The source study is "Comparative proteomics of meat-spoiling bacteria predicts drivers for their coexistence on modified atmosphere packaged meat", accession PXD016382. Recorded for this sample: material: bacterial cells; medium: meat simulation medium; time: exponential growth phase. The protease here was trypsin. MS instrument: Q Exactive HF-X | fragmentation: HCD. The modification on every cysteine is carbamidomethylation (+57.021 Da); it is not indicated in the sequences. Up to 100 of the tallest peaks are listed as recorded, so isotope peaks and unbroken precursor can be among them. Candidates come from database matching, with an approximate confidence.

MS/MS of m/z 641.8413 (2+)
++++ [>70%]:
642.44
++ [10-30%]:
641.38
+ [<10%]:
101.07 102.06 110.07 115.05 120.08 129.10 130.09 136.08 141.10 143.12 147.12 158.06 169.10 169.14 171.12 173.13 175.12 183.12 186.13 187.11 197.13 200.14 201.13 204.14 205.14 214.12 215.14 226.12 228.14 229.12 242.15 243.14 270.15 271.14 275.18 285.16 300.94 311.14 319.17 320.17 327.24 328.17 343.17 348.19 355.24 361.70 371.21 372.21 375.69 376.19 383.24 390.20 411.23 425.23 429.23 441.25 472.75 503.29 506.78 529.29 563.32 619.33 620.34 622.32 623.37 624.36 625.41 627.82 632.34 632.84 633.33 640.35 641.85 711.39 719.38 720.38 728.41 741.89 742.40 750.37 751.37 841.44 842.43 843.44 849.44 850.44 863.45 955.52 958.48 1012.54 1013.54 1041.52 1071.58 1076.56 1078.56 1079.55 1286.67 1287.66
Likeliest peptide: [+43.0058]-NIGIMAHIDAGK
Posterior probability: 90%
Modified residues: carbamylation on the N-terminus
Chemical formula: C54H91N17O17S
Theoretical neutral mass: 1281.6500 Da
Precursor error: +14.1 ppm
Neutral mass: 1281.668 Da
Order taken from the database: A6-H7
Peak identities: 110.07: imm(H), 129.10: y(1)-H2O, 130.09: y(1)-NH3, 147.12: y(1), 158.06: b(1), 186.13: y(2)-H2O, 187.11: y(2)-NH3, 204.14: y(2), 205.14: y(2) iso1, 271.14: b(2), 275.18: y(3), 311.14: b(3)-NH3, 328.17: b(3), 390.20: y(4), 441.25: b(4), 503.29: y(5), 506.78: y(10)++, 563.32: y(11)++, 633.33: precursor-NH3++, 641.85: precursor++, 711.39: y(7), 842.43: y(8), 843.44: y(8) iso1, 955.52: y(9), 1012.54: y(10), 1013.54: y(10) iso1